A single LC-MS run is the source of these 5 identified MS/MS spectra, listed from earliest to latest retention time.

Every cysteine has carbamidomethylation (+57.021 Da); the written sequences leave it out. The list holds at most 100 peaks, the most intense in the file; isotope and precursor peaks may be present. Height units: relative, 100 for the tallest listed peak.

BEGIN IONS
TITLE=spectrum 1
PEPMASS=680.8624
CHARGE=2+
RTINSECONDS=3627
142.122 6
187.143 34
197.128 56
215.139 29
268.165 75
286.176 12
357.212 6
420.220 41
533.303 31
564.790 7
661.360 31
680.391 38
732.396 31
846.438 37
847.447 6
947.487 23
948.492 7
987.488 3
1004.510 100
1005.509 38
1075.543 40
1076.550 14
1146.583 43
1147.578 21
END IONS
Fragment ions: 1004.510 = y(10); 268.165 = b(3)-H2O; 197.128 = b(2)-H2O; 1146.583 = y(12); 420.220 = y(4); 1075.543 = y(11); 1005.509 = y(10) iso1; 846.438 = y(8); 187.143 = a(2); 732.396 = y(7); 533.303 = y(5); 661.360 = y(6); 215.139 = b(2); 947.487 = y(9); 1147.578 = y(12) iso1; 1076.550 = y(11) iso1; 286.176 = b(3); 948.492 = y(9) iso1; 564.790 = y(12)-H2O++; 847.447 = y(8) iso1; 357.212 = b(4); 987.488 = y(10)-NH3
Potential peptides:
1. LTAAGTNAQLGTSR [very high, 99%]

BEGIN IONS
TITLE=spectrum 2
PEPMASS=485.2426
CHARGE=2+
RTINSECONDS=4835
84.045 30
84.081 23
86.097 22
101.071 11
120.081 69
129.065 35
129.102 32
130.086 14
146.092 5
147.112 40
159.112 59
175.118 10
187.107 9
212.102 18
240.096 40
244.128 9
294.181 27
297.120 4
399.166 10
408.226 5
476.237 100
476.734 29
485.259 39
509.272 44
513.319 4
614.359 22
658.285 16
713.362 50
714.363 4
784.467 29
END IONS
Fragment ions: 476.237 = p-H2O++; 120.081 = F immonium; 713.362 = y(6); 509.272 = y(4); 240.096 = b(2)-NH3; 147.112 = y(1); 129.102 = y(1)-H2O; 84.045 = Q-NH3 immonium; 476.734 = p-H2O++ iso1; 294.181 = y(2); 84.081 = K-NH3 immonium; 130.086 = y(1)-NH3; 101.071 = a(1); 408.226 = y(3); 714.363 = y(6) iso1; 297.120 = b(3)-NH3
Potential peptides:
1. QQGFTNFK [very high, 99%]

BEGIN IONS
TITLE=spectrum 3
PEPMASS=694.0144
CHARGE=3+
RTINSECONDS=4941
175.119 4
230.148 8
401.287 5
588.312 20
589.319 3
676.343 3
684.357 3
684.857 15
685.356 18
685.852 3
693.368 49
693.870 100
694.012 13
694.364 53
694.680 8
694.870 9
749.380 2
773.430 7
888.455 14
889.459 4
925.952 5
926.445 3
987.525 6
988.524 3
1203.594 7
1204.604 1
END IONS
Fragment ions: 588.312 = y(5); 888.455 = y(8); 694.012 = p+++; 230.148 = b(2); 773.430 = y(7); 1203.594 = y(11); 987.525 = y(9); 925.952 = y(16)++; 889.459 = y(8) iso1; 589.319 = y(5) iso1; 988.524 = y(9) iso1; 749.380 = b(6); 1204.604 = y(11) iso1
Potential peptides:
1. TKEQYVQSEVDGKPTGWK [high, 90%]

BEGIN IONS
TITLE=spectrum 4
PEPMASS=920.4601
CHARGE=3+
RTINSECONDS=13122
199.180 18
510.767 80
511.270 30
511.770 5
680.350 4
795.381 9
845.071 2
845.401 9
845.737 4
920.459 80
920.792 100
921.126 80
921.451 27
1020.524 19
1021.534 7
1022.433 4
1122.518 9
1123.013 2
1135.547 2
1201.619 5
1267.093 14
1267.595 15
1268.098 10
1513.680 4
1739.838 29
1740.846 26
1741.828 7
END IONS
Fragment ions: 920.792 = p+++ iso1; 920.459 = p+++; 510.767 = y(8)++; 921.126 = p+++ iso2; 511.270 = y(8)++ iso1; 1739.838 = b(14); 1740.846 = b(14) iso1; 1020.524 = y(8); 199.180 = a(2); 1267.595 = y(20)++ iso1; 1267.093 = y(20)++; 1268.098 = y(20)++ iso2; 795.381 = y(6); 1021.534 = y(8) iso1; 511.770 = y(8)++ iso2; 1201.619 = b(10); 680.350 = y(5); 1135.547 = y(9)
Potential peptides:
1. IIPYRGSWLDFEFDPKDCVFVR [high, 90%]

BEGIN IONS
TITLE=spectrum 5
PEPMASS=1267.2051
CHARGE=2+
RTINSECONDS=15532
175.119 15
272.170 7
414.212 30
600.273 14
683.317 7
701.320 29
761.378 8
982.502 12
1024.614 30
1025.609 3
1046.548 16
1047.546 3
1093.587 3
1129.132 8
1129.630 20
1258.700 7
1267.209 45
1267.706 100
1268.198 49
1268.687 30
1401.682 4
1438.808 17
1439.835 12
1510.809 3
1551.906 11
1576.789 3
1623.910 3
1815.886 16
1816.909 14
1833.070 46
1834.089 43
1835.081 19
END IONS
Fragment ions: 1267.706 = p++ iso1; 1268.198 = p++ iso2; 1833.070 = y(17); 1267.209 = p++; 1834.089 = y(17) iso1; 414.212 = b(3); 1024.614 = y(9); 701.320 = b(6); 1129.630 = y(21)++ iso1; 1835.081 = y(17) iso2; 1438.808 = y(13); 175.119 = y(1); 600.273 = b(5); 982.502 = b(9); 1551.906 = y(14); 1129.132 = y(21)++; 1258.700 = p-NH3++; 683.317 = b(6)-H2O; 1025.609 = y(9) iso1
Potential peptides:
1. LYHADTPLALSDVLPILENLGLR [high, 90%]

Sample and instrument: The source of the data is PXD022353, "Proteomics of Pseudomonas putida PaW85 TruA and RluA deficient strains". The specimen is from Pseudomonas putida KT2440. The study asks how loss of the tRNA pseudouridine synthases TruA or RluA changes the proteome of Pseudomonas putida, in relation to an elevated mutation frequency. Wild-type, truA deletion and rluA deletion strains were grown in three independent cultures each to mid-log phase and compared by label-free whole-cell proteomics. Recorded for this sample: strain: PaW85 (KT2440 isogenic); material: whole cells; genotype: truA deletion; medium: M9 glucose + casamino acids; time: mid-log phase. Enzymatic digestion was performed using trypsin. Data were collected on LTQ Orbitrap XL.